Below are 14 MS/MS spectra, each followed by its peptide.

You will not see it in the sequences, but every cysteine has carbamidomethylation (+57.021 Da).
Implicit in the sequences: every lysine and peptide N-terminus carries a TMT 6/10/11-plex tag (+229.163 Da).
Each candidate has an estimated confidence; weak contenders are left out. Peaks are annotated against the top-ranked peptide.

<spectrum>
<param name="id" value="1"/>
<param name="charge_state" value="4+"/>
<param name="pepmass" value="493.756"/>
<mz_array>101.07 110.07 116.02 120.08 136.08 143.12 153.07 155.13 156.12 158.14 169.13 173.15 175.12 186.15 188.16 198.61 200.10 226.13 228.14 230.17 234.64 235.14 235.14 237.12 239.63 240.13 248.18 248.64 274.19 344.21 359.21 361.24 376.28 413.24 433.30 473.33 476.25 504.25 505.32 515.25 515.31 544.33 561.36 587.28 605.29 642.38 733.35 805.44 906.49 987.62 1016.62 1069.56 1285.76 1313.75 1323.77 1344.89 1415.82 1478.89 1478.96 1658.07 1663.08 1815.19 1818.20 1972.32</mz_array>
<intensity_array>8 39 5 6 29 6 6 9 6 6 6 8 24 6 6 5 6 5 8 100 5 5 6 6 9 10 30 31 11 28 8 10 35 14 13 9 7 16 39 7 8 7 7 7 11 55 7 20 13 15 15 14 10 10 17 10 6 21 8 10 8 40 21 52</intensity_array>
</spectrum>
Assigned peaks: y1+ at 376.28 | y2+ at 505.32 | y3+ at 642.38 | y4+ at 805.44 | y5+ at 906.49 | y6+ at 1069.56 | b1+ at 344.21 | b2+ at 504.25 | b3+ at 605.29 | b5+ at 733.35 | b3-H2O+ at 587.28 | a2+ at 476.25 | int AGA at 200.10 | int GAV at 228.14 | immonium H at 110.07 | immonium Y at 136.08 | tag ion at 230.17
Leading candidate: NCTAGAVYTYHEK
Chance of being right: 0.99
Alternatives: -
Share of listed intensity explained: 44% | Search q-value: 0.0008 | Organism: Homo sapiens

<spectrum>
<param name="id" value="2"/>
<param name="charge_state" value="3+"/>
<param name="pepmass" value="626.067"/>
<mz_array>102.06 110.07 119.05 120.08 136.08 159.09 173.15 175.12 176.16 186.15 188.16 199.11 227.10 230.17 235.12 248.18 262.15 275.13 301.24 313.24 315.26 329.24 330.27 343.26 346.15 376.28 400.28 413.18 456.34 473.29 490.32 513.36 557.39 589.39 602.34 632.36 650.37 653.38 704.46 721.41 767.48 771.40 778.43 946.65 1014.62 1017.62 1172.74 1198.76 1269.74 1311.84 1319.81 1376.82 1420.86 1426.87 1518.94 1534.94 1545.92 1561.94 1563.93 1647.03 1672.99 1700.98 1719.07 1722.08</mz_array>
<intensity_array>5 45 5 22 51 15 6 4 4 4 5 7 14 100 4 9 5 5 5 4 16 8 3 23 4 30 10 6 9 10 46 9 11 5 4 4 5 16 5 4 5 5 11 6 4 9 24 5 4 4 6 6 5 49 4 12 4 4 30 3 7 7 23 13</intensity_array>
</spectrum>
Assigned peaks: y1+ at 376.28 | y2+ at 490.32 | y3+ at 589.39 | y4+ at 946.65 | y6+ at 1172.74 | y7+ at 1319.81 | y8+ at 1420.86 | y9++ at 767.48 | b1+ at 343.26 | b2+ at 456.34 | b3+ at 557.39 | b4+ at 704.46 | y2-NH3+ at 473.29 | a1+ at 315.26 | immonium E at 102.06 | immonium F at 120.08 | tag ion at 230.17
Leading candidate: ILTFPEKVNK
Chance of being right: 0.99
Alternatives: -
Share of listed intensity explained: 41% | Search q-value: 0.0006 | Organism: Homo sapiens

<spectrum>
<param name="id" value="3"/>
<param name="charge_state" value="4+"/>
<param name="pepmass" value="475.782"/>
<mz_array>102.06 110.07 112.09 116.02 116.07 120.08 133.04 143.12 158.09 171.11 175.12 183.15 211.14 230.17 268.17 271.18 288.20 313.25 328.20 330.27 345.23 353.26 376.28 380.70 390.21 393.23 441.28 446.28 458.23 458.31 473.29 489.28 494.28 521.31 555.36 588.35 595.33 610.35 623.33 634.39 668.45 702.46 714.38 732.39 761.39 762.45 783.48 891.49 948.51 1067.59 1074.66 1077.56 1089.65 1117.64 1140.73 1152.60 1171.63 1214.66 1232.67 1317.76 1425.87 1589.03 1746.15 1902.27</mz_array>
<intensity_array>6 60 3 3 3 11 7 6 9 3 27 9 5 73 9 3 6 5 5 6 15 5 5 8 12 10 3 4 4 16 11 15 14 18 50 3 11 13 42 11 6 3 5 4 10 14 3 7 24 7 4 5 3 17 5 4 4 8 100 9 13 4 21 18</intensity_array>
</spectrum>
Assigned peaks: y1+ at 175.12 | y2+ at 288.20 | y3+ at 345.23 | y4+ at 458.31 | y5+ at 555.36 | y6+ at 668.45 | y7+ at 783.48 | y8+ at 1140.73 | b1+ at 393.23 | b2+ at 494.28 | b3+ at 623.33 | b4++ at 380.70 | b5+ at 1117.64 | b6+ at 1232.67 | y1-NH3+ at 158.09 | y2-NH3+ at 271.18 | y3-NH3+ at 328.20 | y4-NH3+ at 441.28 | b6-H2O+ at 1214.66 | a3+ at 595.33 | a5+ at 1089.65 | int LG-CO at 143.12 | int LG at 171.11 | int IP-CO at 183.15 | int IP at 211.14 | int PLG at 268.17 | int KD at 473.29 | int HKD at 610.35 | immonium E at 102.06 | immonium H at 110.07 | immonium R-NH3 at 112.09 | tag ion at 230.17
Leading candidate: YTEHKDIPLGIR
Chance of being right: 0.99
Alternatives: -
Share of listed intensity explained: 67% | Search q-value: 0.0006 | Organism: Homo sapiens

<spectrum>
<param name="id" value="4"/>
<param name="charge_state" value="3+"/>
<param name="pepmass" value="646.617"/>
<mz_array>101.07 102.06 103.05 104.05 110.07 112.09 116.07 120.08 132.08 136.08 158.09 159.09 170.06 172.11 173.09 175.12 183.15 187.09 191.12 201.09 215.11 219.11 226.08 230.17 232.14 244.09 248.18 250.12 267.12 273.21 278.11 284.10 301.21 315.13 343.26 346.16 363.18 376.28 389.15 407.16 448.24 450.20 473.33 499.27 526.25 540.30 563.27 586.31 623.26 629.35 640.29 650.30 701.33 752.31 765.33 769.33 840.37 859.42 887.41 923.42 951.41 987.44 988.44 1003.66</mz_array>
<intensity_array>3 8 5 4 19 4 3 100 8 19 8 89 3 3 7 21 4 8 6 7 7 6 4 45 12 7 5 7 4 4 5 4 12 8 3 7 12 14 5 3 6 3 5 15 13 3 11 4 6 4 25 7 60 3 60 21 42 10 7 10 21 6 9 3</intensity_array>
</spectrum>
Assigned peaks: y1+ at 175.12 | y2+ at 232.14 | y3+ at 363.18 | y4+ at 526.25 | y5+ at 640.29 | y6+ at 769.33 | y7+ at 840.37 | y8+ at 987.44 | b1+ at 301.21 | b2+ at 448.24 | b3+ at 563.27 | b4+ at 650.30 | b5+ at 765.33 | b6+ at 951.41 | y1-NH3+ at 158.09 | y2-NH3+ at 215.11 | y3-NH3+ at 346.16 | y5-NH3+ at 623.26 | y6-NH3+ at 752.31 | b3-CH4SO+ at 499.27 | b4-CH4SO+ at 586.31 | b5-CH4SO+ at 701.33 | b6-CH4SO+ at 887.41 | a1+ at 273.21 | a6+ at 923.42 | int AE-CO at 173.09 | int FA-CO at 191.12 | int AE at 201.09 | int FA at 219.11 | int EN-H2O at 226.08 | int EN at 244.09 | int NY-CO at 250.12 | int NY at 278.11 | int AEN at 315.13 | int SDW at 389.15 | int ENY at 407.16 | immonium E at 102.06 | immonium M at 104.05 | immonium R-NH3 at 112.09 | immonium F at 120.08 | immonium Y at 136.08 | immonium W at 159.09 | tag ion at 230.17
Leading candidate: AM(ox)DSDWFAENYMGR
Chance of being right: 0.99
Alternatives: -
Share of listed intensity explained: 85% | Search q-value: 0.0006 | Organism: Homo sapiens

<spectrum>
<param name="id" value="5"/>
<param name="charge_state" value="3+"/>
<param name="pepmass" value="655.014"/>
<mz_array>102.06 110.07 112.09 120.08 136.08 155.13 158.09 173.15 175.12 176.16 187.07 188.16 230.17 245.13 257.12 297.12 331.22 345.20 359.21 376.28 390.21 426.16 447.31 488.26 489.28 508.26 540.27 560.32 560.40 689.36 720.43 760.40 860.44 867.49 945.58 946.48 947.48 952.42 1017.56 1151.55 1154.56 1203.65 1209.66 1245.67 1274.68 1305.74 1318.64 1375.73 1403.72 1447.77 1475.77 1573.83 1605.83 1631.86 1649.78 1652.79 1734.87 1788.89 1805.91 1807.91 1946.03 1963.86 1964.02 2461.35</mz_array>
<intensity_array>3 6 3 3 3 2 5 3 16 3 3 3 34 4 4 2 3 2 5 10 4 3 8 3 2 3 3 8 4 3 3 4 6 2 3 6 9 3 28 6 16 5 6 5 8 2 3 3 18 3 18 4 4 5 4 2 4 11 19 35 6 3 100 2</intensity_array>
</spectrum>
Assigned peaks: y1+ at 175.12 | y4+ at 390.21 | y5+ at 489.28 | y6+ at 560.32 | y7+ at 689.36 | y8+ at 760.40 | y9+ at 946.48 | b1+ at 359.21 | b2+ at 488.26 | b5+ at 1017.56 | b6+ at 1203.65 | b7+ at 1274.68 | b8+ at 1403.72 | b10+ at 1573.83 | y1-NH3+ at 158.09 | y2-NH3+ at 245.13 | a1+ at 331.22 | a8+ at 1375.73 | immonium E at 102.06 | immonium R-NH3 at 112.09 | tag ion at 230.17
Leading candidate: EEGKDWAEAVGASR
Chance of being right: 0.99
Alternatives: -
Share of listed intensity explained: 33% | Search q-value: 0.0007 | Organism: Homo sapiens

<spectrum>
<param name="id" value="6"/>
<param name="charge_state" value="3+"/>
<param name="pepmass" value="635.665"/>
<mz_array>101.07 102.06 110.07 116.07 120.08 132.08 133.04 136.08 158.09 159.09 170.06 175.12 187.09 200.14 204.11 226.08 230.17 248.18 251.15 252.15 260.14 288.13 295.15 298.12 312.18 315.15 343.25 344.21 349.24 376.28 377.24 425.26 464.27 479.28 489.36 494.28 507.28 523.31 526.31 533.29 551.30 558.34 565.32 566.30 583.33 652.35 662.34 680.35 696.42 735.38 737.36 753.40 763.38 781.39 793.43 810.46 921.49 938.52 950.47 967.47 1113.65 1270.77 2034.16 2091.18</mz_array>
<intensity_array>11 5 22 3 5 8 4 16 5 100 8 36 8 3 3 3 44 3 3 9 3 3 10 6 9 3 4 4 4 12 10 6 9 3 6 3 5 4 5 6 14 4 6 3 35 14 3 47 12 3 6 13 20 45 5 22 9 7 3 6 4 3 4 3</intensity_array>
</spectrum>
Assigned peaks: y1+ at 175.12 | y2+ at 312.18 | y3+ at 425.26 | y4+ at 526.31 | y5+ at 583.33 | y6+ at 696.42 | y7+ at 810.46 | y8+ at 938.52 | b1+ at 377.24 | b2+ at 464.27 | b3+ at 551.30 | b4+ at 680.35 | b5+ at 781.39 | b6+ at 967.47 | y1-NH3+ at 158.09 | y2-NH3+ at 295.15 | y5-H2O+ at 565.32 | y5-NH3+ at 566.30 | y7-NH3+ at 793.43 | y8-NH3+ at 921.49 | b3-H2O+ at 533.29 | b4-H2O+ at 662.34 | b5-H2O+ at 763.38 | a1+ at 349.24 | a3+ at 523.31 | a4+ at 652.35 | a5+ at 753.40 | int LH at 251.15 | int TW-CO at 260.14 | int TW at 288.13 | int WQ at 315.15 | immonium Q at 101.07 | immonium E at 102.06 | immonium H at 110.07 | immonium F at 120.08 | immonium W at 159.09 | tag ion at 230.17
Leading candidate: FSSETWQNLGTLHR
Chance of being right: 0.99
Alternatives: -
Share of listed intensity explained: 80% | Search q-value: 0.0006 | Organism: Homo sapiens

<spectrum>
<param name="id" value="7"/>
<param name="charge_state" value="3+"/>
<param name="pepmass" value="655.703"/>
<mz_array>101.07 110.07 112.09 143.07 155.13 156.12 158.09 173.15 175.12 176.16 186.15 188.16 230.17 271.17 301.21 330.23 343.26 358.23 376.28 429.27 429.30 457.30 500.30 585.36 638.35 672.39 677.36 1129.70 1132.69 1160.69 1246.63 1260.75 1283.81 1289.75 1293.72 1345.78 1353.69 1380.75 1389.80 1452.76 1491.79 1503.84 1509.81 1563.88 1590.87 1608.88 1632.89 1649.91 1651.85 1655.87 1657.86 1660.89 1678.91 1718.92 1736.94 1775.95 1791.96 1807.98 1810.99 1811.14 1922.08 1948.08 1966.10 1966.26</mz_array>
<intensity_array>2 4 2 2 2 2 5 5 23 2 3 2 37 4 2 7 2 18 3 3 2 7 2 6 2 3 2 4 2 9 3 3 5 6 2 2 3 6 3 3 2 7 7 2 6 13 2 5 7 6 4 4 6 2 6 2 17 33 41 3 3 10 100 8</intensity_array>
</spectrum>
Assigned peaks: y1+ at 175.12 | y6+ at 677.36 | y9+ at 1293.72 | y10+ at 1380.75 | b1+ at 358.23 | b2+ at 457.30 | b3+ at 585.36 | b4+ at 672.39 | b6+ at 1160.69 | b8+ at 1389.80 | b9+ at 1503.84 | b10+ at 1590.87 | y1-NH3+ at 158.09 | y2-NH3+ at 271.17 | y11-NH3+ at 1491.79 | a1+ at 330.23 | a2+ at 429.30 | a6+ at 1132.69 | immonium Q at 101.07 | immonium R-NH3 at 112.09 | tag ion at 230.17
Leading candidate: QVQSMKQTNSSLR
Chance of being right: 0.99
Alternatives: -
Share of listed intensity explained: 31% | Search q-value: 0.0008 | Organism: Homo sapiens

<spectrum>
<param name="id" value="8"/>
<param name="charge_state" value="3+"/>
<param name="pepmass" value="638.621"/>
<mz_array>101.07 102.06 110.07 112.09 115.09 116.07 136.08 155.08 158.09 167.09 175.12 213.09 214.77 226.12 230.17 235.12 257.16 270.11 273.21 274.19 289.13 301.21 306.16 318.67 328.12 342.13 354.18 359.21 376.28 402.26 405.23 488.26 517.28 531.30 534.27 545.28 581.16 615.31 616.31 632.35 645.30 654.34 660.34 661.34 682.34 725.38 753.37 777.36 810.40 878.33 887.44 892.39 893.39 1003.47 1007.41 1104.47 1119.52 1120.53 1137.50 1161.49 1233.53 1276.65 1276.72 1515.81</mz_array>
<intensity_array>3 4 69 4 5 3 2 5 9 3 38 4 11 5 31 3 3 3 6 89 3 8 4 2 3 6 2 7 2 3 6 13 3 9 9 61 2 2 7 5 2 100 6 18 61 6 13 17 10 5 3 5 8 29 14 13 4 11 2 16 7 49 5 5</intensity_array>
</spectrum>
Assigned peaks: y1+ at 175.12 | y2+ at 306.16 | y3+ at 405.23 | y4+ at 534.27 | y6+ at 777.36 | y7+ at 892.39 | y8+ at 1007.41 | y9+ at 1104.47 | y10+ at 1161.49 | b1+ at 359.21 | b2+ at 488.26 | b3+ at 545.28 | b4+ at 682.34 | b5+ at 753.37 | b6+ at 810.40 | b9+ at 1137.50 | y1-NH3+ at 158.09 | y2-NH3+ at 289.13 | y5-H2O+ at 645.30 | b10-H2O+ at 1233.53 | a3+ at 517.28 | a4+ at 654.34 | a5+ at 725.38 | int GP at 155.08 | int PD at 213.09 | int AGP at 226.12 | int GPD at 270.11 | int PDD at 328.12 | immonium E at 102.06 | immonium H at 110.07 | immonium R-NH3 at 112.09 | tag ion at 230.17
Leading candidate: EEGHAGPDDNEEVMR
Chance of being right: 0.99
Alternatives: -
Share of listed intensity explained: 63% | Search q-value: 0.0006 | Organism: Homo sapiens

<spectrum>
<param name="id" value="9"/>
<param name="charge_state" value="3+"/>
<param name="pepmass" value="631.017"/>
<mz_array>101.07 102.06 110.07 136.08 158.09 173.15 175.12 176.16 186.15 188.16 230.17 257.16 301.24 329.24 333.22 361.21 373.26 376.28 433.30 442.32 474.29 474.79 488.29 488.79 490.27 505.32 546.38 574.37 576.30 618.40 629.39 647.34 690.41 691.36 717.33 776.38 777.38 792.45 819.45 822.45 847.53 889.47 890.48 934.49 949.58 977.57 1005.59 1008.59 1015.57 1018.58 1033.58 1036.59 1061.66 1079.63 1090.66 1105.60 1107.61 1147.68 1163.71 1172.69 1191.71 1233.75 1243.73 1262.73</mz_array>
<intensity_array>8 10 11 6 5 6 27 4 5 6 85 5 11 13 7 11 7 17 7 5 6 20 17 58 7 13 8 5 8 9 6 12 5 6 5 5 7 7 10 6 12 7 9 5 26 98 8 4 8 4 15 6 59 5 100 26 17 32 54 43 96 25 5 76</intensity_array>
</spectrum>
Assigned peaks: y1+ at 376.28 | y2+ at 505.32 | y3+ at 618.40 | b4+ at 576.30 | b5+ at 647.34 | b6+ at 776.38 | y2-NH3+ at 488.29 | immonium Q at 101.07 | immonium E at 102.06 | tag ion at 230.17
Leading candidate: AGMSAEQAQGLLEK
Chance of being right: 0.90
Alternatives: -
Share of listed intensity explained: 15% | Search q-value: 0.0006 | Organism: Homo sapiens

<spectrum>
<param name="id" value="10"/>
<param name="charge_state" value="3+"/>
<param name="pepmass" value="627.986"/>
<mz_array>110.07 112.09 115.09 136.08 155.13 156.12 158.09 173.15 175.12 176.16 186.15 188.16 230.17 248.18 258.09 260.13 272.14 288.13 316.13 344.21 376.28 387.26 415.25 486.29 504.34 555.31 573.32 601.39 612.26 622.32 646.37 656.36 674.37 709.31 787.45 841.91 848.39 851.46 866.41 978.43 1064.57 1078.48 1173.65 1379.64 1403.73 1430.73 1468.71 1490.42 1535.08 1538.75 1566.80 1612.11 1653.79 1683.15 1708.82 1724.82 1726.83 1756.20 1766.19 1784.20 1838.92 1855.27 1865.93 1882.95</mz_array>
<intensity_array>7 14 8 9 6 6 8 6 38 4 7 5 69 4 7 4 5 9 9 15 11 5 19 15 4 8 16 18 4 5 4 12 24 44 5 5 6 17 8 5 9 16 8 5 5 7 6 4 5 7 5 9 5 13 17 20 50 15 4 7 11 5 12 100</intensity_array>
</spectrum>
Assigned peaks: y1+ at 175.12 | y4+ at 612.26 | y5+ at 709.31 | y13+ at 1538.75 | b1+ at 344.21 | b2+ at 415.25 | b3+ at 486.29 | b4+ at 573.32 | b5+ at 674.37 | b6+ at 787.45 | b9+ at 1173.65 | b11+ at 1430.73 | y1-NH3+ at 158.09 | y2-NH3+ at 272.14 | y6-NH3+ at 848.39 | y8-NH3+ at 1078.48 | y11-NH3+ at 1379.64 | b4-H2O+ at 555.31 | b5-H2O+ at 656.36 | a2+ at 387.26 | a5+ at 646.37 | prec-NH3+++ at 622.32 | immonium R-NH3 at 112.09 | immonium Y at 136.08 | tag ion at 230.17
Leading candidate: NAASTLTERPCYNR
Chance of being right: 0.99
Alternatives: -
Share of listed intensity explained: 45% | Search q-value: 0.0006 | Organism: Homo sapiens

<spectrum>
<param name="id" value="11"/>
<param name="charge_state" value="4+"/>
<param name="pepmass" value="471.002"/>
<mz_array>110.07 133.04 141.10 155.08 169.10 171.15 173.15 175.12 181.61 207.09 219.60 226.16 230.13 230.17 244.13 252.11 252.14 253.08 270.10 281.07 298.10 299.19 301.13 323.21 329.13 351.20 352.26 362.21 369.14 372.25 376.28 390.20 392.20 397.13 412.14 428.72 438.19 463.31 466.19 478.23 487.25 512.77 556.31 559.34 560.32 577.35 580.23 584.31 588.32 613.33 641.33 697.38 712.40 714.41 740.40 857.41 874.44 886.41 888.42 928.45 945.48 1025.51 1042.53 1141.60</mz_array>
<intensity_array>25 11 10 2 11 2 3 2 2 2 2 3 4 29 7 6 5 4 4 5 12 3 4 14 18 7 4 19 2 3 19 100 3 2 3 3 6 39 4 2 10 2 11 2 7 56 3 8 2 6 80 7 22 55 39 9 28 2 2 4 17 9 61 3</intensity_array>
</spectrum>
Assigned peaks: y1+ at 376.28 | y2+ at 463.31 | y3+ at 577.35 | y4+ at 714.41 | y5+ at 874.44 | y6+ at 945.48 | y7+ at 1042.53 | y8+ at 1141.60 | b1+ at 390.20 | b2+ at 487.25 | b3+ at 584.31 | b4+ at 641.33 | b5+ at 740.40 | y3-H2O+ at 559.34 | y3-NH3+ at 560.32 | y4-NH3+ at 697.38 | y5-NH3+ at 857.41 | y5-H2O++ at 428.72 | y6-NH3+ at 928.45 | y7-NH3+ at 1025.51 | y7-H2O++ at 512.77 | a1+ at 362.21 | a3+ at 556.31 | a4+ at 613.33 | a5+ at 712.40 | int PA-CO at 141.10 | int PG at 155.08 | int PA at 169.10 | int HN at 252.11 | int PPG at 252.14 | int CH-CO at 270.10 | int CH at 298.10 | int PAC at 329.13 | int PPGV at 351.20 | int ACH at 369.14 | int CHN at 412.14 | int PACH at 466.19 | int PACHN at 580.23 | immonium H at 110.07 | immonium C(cam) at 133.04 | tag ion at 230.17
Leading candidate: CPPGVVPACHNSK
Chance of being right: 0.99
Alternatives: -
Share of listed intensity explained: 90% | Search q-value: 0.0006 | Organism: Homo sapiens

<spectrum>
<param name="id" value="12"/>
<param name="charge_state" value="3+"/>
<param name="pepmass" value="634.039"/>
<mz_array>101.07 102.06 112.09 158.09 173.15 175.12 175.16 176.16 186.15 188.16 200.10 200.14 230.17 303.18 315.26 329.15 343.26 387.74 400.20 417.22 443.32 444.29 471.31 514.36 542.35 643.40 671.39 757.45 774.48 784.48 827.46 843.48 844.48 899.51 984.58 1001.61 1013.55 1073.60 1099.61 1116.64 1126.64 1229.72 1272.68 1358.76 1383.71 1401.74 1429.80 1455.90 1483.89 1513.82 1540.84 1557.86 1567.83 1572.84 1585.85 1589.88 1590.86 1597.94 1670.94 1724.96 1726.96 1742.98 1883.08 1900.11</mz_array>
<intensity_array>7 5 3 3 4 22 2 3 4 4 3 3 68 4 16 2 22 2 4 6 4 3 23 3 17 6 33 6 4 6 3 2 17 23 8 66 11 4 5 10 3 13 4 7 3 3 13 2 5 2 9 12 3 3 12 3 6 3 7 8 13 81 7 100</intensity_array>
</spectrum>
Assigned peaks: y1+ at 175.12 | y2+ at 303.18 | y3+ at 417.22 | y4+ at 774.48 | y4++ at 387.74 | y5++ at 444.29 | y6+ at 1001.61 | y7+ at 1116.64 | y8+ at 1229.72 | y9+ at 1358.76 | y10+ at 1429.80 | y11+ at 1557.86 | b1+ at 343.26 | b2+ at 471.31 | b3+ at 542.35 | b4+ at 671.39 | b5+ at 784.48 | b6+ at 899.51 | b7+ at 1013.55 | b8+ at 1126.64 | b9+ at 1483.89 | b10+ at 1597.94 | y1-NH3+ at 158.09 | y3-NH3+ at 400.20 | y4-NH3+ at 757.45 | y6-NH3+ at 984.58 | y7-NH3+ at 1099.61 | y11-NH3+ at 1540.84 | a1+ at 315.26 | a2+ at 443.32 | a3+ at 514.36 | a4+ at 643.40 | a9+ at 1455.90 | prec+ at 1900.11 | int QA at 200.10 | int QAE at 329.15 | immonium Q at 101.07 | immonium E at 102.06 | immonium R-NH3 at 112.09 | tag ion at 230.17
Leading candidate: LQAEIDNIKNQR
Chance of being right: 0.99
Alternatives: -
Share of listed intensity explained: 74% | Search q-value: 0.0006 | Organism: Homo sapiens

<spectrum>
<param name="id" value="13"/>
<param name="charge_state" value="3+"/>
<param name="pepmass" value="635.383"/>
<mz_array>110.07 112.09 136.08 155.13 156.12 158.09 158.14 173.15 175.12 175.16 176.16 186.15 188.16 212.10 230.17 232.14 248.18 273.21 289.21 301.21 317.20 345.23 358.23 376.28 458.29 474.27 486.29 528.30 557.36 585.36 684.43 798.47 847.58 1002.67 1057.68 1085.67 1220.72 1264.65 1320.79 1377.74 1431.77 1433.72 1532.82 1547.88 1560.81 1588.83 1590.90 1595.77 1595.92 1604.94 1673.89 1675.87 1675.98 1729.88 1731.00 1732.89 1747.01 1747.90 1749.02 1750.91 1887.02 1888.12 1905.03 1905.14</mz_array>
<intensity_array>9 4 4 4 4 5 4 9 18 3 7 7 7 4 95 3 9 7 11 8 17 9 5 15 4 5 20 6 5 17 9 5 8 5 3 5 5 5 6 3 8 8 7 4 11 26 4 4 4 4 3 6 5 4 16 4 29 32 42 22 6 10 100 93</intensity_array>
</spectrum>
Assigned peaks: y1+ at 376.28 | y3+ at 847.58 | y6+ at 1220.72 | b1+ at 301.21 | b2+ at 358.23 | b3+ at 486.29 | b4+ at 585.36 | b5+ at 684.43 | b6+ at 798.47 | a1+ at 273.21 | a3+ at 458.29 | a4+ at 557.36 | tag ion at 230.17
Leading candidate: AGQVVNQMNKK
Chance of being right: 0.90
Alternatives: -
Share of listed intensity explained: 25% | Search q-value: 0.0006 | Organism: Homo sapiens

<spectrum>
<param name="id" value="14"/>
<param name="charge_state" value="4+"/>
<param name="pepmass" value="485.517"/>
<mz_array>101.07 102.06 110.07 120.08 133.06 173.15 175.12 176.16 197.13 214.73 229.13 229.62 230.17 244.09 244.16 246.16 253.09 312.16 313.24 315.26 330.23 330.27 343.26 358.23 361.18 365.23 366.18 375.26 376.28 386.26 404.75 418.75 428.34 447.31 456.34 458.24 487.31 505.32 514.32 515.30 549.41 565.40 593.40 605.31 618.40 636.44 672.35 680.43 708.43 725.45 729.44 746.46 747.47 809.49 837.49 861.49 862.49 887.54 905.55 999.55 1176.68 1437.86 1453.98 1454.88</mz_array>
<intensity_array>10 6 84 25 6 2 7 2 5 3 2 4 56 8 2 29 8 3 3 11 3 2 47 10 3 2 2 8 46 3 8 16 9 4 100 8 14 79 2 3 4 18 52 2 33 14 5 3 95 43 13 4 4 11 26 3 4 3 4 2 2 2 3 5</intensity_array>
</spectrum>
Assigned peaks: y1+ at 175.12 | y2+ at 246.16 | y3+ at 361.18 | y4+ at 458.24 | y4++ at 229.62 | y5+ at 605.31 | b1+ at 358.23 | b4+ at 672.35 | b6+ at 1176.68 | y2-NH3+ at 229.13 | a1+ at 330.23 | immonium Q at 101.07 | immonium E at 102.06 | immonium F at 120.08 | tag ion at 230.17
Leading candidate: QQEGFKGTFPDAR
Chance of being right: 0.90
Alternatives: -
Share of listed intensity explained: 17% | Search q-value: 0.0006 | Organism: Homo sapiens

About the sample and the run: Derived from Homo sapiens. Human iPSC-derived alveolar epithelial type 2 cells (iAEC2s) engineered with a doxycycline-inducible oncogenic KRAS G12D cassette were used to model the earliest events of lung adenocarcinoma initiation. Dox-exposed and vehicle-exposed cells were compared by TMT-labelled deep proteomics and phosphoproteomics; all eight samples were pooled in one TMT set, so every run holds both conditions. Enzyme used for proteolysis: trypsin. The measurements were made on Q Exactive HF-X. Peaks come from MaxQuant's processed lists, in which most multiply charged fragments are given as 1+.